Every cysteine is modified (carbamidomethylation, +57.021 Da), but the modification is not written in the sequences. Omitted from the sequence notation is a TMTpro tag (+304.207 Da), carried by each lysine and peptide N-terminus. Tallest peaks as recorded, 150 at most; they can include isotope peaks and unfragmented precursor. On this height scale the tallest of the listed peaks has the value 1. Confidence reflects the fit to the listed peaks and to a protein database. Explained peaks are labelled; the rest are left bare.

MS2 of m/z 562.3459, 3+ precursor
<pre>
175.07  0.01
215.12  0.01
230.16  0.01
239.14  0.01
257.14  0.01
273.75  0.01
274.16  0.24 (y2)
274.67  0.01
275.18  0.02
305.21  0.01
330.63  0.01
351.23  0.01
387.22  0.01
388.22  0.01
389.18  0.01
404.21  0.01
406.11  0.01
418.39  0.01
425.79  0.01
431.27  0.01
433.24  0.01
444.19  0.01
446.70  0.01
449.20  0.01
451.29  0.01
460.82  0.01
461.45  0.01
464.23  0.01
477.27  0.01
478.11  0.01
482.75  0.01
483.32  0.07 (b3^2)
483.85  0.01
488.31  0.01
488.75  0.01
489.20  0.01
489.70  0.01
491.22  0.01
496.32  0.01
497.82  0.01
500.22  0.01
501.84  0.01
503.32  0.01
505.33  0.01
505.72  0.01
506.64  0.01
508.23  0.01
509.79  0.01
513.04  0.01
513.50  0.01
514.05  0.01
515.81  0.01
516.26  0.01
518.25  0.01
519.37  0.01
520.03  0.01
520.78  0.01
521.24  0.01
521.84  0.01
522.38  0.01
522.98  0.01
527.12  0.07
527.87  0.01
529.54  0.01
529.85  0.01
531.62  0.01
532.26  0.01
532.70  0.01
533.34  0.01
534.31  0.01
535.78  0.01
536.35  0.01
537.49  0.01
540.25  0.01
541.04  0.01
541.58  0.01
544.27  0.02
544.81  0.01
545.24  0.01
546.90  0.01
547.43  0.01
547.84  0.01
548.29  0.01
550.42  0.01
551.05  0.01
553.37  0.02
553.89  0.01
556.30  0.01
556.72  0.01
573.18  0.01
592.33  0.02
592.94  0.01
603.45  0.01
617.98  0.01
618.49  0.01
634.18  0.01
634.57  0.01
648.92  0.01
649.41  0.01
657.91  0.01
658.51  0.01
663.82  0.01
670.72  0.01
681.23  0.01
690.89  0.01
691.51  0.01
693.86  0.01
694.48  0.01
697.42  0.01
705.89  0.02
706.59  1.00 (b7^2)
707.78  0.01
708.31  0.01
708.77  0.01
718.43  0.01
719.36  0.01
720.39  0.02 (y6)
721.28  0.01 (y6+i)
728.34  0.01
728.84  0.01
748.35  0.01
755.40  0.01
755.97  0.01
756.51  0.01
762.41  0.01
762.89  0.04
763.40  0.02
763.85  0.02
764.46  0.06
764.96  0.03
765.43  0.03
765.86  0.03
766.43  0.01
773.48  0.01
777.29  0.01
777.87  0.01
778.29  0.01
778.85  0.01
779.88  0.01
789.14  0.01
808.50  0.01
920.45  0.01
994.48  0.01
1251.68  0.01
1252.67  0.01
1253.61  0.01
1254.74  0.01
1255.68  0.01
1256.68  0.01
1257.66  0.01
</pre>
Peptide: LKDFALDVR 95%
Bonds covered: 2 of 8 | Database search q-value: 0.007 | Precursor neutral mass: 1684.016 Da

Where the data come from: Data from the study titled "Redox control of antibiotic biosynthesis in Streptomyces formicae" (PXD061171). The sample was taken from Streptomyces formicae. Sample conditions: material: whole-cell biomass; medium: SFM agar; time: 5 days growth. Protein cleavage by trypsin. Spectra were recorded on Orbitrap Eclipse using CID fragmentation. Fragment tolerance: 0.5 m/z.